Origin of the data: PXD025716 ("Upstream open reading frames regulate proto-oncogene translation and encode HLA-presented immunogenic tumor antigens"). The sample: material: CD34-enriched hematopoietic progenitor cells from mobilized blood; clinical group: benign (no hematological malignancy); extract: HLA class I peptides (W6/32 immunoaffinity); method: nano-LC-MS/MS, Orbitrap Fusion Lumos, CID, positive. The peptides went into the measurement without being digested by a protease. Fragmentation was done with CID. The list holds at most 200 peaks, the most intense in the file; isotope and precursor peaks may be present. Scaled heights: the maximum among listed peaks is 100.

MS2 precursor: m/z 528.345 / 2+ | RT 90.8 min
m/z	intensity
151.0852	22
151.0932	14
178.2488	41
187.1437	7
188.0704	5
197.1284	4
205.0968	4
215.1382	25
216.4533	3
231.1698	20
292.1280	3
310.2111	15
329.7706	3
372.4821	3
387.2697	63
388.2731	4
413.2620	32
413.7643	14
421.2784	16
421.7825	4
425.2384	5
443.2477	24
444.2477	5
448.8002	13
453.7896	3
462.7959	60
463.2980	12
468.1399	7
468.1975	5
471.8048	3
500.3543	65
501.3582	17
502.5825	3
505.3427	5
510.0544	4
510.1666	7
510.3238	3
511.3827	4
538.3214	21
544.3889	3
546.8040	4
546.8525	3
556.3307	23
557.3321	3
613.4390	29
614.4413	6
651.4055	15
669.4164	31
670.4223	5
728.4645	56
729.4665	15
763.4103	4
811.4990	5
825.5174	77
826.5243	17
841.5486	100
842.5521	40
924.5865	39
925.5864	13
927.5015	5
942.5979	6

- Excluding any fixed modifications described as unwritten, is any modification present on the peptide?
  Nope.

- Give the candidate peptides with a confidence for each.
  ITLDLIRVL 99%

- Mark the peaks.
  [(231.17, "y2"), (387.27, "y3"), (500.35, "y4"), (613.44, "y5"), (728.46, "y6"), (841.55, "y7"), (421.28, "y7^2"), (942.60, "y8"), (471.80, "y8^2"), (215.14, "b2"), (443.25, "b4"), (556.33, "b5"), (669.42, "b6"), (825.52, "b7"), (413.26, "b7^2"), (924.59, "b8"), (462.80, "b8^2"), (197.13, "b2-18"), (310.21, "b3-18"), (425.24, "b4-18"), (538.32, "b5-18"), (651.41, "b6-18"), (453.79, "b8-18^2"), (187.14, "a2"), (388.27, "y3 isotope"), (413.76, "b7^2 isotope"), (421.78, "y7^2 isotope"), (444.25, "b4 isotope"), (463.30, "b8^2 isotope"), (501.36, "y4 isotope"), (557.33, "b5 isotope"), (614.44, "y5 isotope"), (670.42, "b6 isotope"), (729.47, "y6 isotope"), (826.52, "b7 isotope"), (842.55, "y7 isotope"), (925.59, "b8 isotope")]